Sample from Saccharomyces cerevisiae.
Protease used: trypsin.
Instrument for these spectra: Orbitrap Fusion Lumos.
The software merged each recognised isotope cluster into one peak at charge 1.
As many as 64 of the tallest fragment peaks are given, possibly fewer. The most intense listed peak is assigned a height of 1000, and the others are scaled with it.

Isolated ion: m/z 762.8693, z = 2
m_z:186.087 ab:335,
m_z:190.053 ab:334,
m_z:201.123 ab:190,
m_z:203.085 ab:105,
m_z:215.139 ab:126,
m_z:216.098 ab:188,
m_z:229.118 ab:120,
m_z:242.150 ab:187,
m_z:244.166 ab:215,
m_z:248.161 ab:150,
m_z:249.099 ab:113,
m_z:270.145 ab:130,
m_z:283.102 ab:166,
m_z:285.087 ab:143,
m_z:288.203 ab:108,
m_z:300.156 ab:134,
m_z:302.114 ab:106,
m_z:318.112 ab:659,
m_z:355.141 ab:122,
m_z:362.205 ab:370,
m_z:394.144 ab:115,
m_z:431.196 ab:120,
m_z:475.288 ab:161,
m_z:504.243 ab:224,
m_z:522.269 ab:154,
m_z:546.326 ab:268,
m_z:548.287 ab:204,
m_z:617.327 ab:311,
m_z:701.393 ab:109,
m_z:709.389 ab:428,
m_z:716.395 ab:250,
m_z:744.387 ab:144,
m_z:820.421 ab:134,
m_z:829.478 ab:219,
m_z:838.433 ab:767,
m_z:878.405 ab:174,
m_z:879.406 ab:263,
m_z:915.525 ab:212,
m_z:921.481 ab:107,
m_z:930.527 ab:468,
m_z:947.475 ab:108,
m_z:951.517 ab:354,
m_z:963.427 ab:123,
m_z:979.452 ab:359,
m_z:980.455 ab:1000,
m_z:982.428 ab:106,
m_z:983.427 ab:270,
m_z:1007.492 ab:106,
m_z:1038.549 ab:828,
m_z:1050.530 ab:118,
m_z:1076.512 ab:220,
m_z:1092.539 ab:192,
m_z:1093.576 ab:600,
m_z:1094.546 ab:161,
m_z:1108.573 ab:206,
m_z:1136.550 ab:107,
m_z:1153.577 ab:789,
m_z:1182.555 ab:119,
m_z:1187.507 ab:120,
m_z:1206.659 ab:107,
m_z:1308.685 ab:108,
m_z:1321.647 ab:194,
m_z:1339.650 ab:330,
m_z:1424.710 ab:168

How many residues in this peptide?
13 residues in total.

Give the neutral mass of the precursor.
By the relation M = (m/z − 1.00728) × 2, M is 1523.724 Da.

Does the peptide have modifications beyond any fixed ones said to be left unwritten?
No.

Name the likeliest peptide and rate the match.
ANWDSIEYALNTK (prob. 0.99)

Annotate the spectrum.
186.087 [b2], 248.161 [y2], 355.141 [b3-NH3], 362.205 [y3], 475.288 [y4], 546.326 [y5], 709.389 [y6], 820.421 [y7-H2O], 838.433 [y7], 951.517 [y8], 1038.549 [y9], 1136.550 [y10-NH3], 1153.577 [y10], 1321.647 [y11-H2O], 1339.650 [y11]